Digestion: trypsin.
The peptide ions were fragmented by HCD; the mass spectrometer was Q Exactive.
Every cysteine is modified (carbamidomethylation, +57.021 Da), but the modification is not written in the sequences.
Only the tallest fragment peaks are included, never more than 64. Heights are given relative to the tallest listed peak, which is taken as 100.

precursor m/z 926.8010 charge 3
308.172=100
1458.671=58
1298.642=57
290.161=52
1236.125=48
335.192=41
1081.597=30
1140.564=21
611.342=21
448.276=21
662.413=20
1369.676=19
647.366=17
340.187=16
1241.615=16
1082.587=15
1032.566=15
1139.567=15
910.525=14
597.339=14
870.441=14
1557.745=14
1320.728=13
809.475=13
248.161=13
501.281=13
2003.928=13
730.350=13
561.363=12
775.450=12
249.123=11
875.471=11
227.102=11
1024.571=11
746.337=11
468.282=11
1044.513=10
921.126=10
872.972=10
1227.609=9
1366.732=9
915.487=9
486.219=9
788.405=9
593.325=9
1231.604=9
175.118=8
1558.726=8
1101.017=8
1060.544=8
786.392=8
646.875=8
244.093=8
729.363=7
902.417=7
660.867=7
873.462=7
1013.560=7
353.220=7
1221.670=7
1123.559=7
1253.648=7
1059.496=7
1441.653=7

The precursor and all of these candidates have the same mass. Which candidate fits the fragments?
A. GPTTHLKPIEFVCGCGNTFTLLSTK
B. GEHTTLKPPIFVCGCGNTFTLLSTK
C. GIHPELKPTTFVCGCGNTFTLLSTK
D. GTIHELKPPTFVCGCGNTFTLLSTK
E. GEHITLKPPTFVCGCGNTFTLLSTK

The answer is C.

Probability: 99%
Peak labels: 248.161 [y2], 335.192 [y3], 448.276 [y4], 561.363 [y5], 662.413 [y6], 809.475 [y7], 910.525 [y8], 1024.571 [y9], 1081.597 [y10], 1241.615 [y11], 1298.642 [y12], 1458.671 [y13], 1557.745 [y14], 2003.928 [y18], 1236.125 [y22++], 308.172 [b3], 775.450 [b7], 1221.670 [b11], 611.342 [b11++], 1320.728 [b12], 660.867 [b12++], 1441.653 [y13-NH3], 1227.609 [y22-NH3++], 290.161 [b3-H2O], 1101.017 [b20-NH3++], 921.126 [p-NH3+++], 227.102 [internal PE], 249.123 [internal TF], 340.187 [internal PEL], 468.282 [internal PELK]